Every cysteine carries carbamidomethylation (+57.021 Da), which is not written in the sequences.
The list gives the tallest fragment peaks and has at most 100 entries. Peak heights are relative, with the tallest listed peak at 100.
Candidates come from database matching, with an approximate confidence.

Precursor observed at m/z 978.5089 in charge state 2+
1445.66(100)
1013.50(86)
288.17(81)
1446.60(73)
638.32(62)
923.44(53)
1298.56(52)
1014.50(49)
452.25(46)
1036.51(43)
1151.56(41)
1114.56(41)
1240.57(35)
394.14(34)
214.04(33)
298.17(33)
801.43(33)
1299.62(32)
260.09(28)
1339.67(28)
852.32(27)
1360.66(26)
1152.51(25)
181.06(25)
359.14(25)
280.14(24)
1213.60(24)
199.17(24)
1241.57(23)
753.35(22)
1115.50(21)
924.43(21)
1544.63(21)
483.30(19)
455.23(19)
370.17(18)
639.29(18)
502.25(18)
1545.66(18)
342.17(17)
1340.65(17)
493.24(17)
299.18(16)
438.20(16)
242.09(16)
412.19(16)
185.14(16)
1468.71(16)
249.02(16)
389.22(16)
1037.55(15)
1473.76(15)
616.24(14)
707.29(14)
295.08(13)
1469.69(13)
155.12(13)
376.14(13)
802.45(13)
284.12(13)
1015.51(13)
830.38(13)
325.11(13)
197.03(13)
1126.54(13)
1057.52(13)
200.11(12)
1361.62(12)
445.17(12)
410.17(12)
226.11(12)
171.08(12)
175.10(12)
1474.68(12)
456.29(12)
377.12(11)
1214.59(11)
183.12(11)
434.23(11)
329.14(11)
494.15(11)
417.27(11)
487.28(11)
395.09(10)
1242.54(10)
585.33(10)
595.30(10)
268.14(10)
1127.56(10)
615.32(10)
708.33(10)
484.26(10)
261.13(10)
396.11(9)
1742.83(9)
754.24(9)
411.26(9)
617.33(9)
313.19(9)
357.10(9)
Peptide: VNPTVFFDIAVDGEPLGR[+10.0083]
Est. probability: 99%
Could also be: none
PTMs: a heavy SILAC label on R18
Molecular formula: C83[13C]6H136N18[15N]4O27
Mass error: +0.2 ppm
Explained intensity: 40%
Protein's organism: Homo sapiens
Neutral mass: 1955.003 Da
Residues whose order the peaks leave open: V1-N2, P3-T4, G13-E14, P15-L16
Ions assigned: y1 (185.14) | y2 (242.09) | y4 (452.25) | y6 (638.32) | y7 (753.35) | y8 (852.32) | y9 (923.44) | y10 (1036.51) | y11 (1151.56) | y12 (1298.56) | y13 (1445.66) | y14 (1544.63) | y16 (1742.83) | b2 (214.04) | b4 (412.19) | y4-H2O (434.23) | b2-NH3 (197.03) | b4-H2O (394.14) | b5-H2O (493.24) | a5 (483.30) | y6 M+1 (639.29) | y7 M+1 (754.24) | y9 M+1 (924.43) | y10 M+1 (1037.55) | y11 M+1 (1152.51) | y12 M+1 (1299.62) | y13 M+1 (1446.60) | y14 M+1 (1545.66)

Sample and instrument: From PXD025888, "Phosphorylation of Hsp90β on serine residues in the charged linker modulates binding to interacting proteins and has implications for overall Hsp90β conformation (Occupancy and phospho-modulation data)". Source organism: Homo sapiens. What were the spectra measured on? Orbitrap Fusion. Low-resolution MS/MS; allow 0.5 m/z on fragment masses.